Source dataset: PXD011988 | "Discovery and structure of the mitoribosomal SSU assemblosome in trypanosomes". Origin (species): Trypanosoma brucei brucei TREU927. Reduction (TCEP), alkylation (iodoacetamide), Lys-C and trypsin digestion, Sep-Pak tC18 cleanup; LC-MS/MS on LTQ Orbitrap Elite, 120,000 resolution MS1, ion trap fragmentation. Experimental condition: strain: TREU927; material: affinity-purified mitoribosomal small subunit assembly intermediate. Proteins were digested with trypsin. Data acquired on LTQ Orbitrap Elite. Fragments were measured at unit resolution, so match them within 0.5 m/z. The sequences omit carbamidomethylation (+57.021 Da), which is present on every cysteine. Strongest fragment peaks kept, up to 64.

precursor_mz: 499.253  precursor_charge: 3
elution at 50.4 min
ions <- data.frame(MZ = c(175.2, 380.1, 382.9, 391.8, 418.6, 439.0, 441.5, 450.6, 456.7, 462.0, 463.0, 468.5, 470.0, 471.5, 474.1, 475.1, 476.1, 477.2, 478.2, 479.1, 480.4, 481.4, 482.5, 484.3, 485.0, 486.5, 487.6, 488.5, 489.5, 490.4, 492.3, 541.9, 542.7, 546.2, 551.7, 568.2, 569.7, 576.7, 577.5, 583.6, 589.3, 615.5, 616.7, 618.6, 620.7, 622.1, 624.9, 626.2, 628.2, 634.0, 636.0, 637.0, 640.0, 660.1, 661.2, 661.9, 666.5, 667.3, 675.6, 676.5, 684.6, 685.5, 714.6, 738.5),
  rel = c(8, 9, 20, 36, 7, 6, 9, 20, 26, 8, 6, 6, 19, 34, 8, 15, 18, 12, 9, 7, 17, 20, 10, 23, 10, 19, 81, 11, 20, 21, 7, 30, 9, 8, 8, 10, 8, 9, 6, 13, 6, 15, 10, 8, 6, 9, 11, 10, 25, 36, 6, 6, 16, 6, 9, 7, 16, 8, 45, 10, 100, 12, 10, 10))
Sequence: GATNTLADVGNLLAK, carrying a calcium ion in place of two protons (+37.947 Da) at an undetermined site
How sure: 0.30
Observed mass: 1494.737 Da
What each peak is:
615.5: y6
714.6: y7
576.7: y11++
634.0: y12++
684.6: y13++
391.8: b8++
441.5: b9++
583.6: b12++
640.0: b13++
675.6: b14++
470.0: y9++ or b10++